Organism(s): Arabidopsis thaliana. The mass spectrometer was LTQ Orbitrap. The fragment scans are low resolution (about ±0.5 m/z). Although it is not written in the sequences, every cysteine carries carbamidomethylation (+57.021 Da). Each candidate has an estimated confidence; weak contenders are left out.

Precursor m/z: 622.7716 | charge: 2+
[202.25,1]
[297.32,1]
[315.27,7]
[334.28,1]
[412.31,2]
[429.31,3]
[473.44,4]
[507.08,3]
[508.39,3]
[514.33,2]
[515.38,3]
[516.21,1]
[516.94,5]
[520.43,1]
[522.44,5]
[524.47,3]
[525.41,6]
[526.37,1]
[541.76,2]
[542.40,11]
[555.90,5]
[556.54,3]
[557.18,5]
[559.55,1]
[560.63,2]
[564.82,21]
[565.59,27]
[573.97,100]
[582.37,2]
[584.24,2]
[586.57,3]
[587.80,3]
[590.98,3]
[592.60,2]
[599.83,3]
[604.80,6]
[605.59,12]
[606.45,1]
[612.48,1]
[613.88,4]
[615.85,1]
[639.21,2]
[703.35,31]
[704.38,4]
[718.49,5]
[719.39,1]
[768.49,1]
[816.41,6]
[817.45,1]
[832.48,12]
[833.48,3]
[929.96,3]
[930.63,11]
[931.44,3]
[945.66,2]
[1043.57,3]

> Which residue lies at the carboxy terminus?
Valine (V).

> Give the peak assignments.
703.35: y5, 816.41: y6, 930.63: y7, 1043.57: y8, 522.44: y8(2+), 565.59: y9(2+), 315.27: b3, 429.31: b4, 542.40: b5, 718.49: y6-H3PO4, 832.48: y7-H3PO4, 945.66: y8-H3PO4, 473.44: y8-H3PO4(2+), 516.94: y9-H3PO4(2+), 524.47: b5-H2O, 525.41: b5-NH3, 515.38: b9-H3PO4(2+), 573.97: parent-H3PO4(2+), 613.88: parent-H2O(2+), 526.37: b5-NH3 isotope, 704.38: y5 isotope, 719.39: y6-H3PO4 isotope, 817.45: y6 isotope, 833.48: y7-H3PO4 isotope, 931.44: y7 isotope

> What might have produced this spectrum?
NSLNIS(+79.97)M(+15.99)RDV - confident, 99%

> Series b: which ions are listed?
b3, b4 and b5.